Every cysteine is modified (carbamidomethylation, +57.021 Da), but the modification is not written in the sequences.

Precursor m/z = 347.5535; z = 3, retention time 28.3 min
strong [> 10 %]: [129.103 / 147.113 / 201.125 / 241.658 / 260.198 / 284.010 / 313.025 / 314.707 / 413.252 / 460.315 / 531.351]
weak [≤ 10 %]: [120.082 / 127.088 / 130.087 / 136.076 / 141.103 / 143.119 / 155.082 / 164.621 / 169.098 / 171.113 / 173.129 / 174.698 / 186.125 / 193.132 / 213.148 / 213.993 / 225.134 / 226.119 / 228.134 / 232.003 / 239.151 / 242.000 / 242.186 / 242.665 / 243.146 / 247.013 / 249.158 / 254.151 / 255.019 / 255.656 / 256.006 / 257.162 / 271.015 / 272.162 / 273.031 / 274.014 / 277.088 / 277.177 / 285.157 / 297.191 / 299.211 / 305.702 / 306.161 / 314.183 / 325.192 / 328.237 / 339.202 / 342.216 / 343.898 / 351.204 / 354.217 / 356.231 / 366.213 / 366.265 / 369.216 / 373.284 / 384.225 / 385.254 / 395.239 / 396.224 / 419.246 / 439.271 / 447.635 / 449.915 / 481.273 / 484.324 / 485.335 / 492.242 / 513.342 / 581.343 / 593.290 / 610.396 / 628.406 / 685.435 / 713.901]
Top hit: GKAVGPASILK
Match confidence: 99%
Chemical formula: C47H85N13O13
Intensity explained: 43%
Neutral mass: 1039.639 Da
Stretches of unproven order: G1-K2
What each peak is: 129.103 -> y1-H2O | 130.087 -> y1-NH3 | 147.113 -> y1 | 169.098 -> b2-NH3 | 186.125 -> b2 | 226.119 -> int(GPA) | 228.134 -> int(AVG) | 239.151 -> b3-H2O | 242.186 -> y2-H2O | 254.151 -> int(VGP) | 255.656 -> b6²⁺ | 257.162 -> b3 | 260.198 -> y2 | 272.162 -> int(ASI) | 299.211 -> int(KAV) | 305.702 -> y6-H2O²⁺ | 314.707 -> y6²⁺ | 328.237 -> a4 | 339.202 -> b4-NH3 | 356.231 -> b4 | 369.216 -> int(PASI) | 373.284 -> y3 | 395.239 -> b5-H2O | 396.224 -> b5-NH3 | 413.252 -> b5 | 460.315 -> y4 | 513.342 -> y5-H2O | 531.351 -> y5 | 581.343 -> b7 | 610.396 -> y6-H2O | 628.406 -> y6

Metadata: organism=Homo sapiens. For digestion, trypsin was used. Fragmented using HCD.